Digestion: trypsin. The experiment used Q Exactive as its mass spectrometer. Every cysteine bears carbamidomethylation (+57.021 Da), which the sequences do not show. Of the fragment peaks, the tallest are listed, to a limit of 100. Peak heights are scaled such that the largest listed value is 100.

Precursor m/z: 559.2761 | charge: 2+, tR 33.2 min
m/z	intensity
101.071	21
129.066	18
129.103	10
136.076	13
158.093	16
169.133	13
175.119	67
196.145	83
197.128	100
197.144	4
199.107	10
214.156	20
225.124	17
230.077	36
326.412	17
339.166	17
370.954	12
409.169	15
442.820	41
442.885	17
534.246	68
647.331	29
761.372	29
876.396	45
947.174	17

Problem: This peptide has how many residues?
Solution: Its length is 9 residues.

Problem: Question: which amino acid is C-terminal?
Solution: Arginine (R)

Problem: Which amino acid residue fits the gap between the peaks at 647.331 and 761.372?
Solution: The peaks are 114.041 apart, matching asparagine (N) with residue mass 114.043.

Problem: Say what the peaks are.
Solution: 175.119 [y1], 534.246 [y4], 647.331 [y5], 761.372 [y6], 876.396 [y7], 158.093 [y1-17], 225.124 [b2-17], 339.166 [b3-18], 101.071 [a1], 214.156 [a2], 230.077 [int. DN]

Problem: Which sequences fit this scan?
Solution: QLDNINMNR (99%)

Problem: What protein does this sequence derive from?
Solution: Uncharacterized protein (HMPREF9195_00022, A0AA87TFW5, Treponema medium), residues 252 to 260.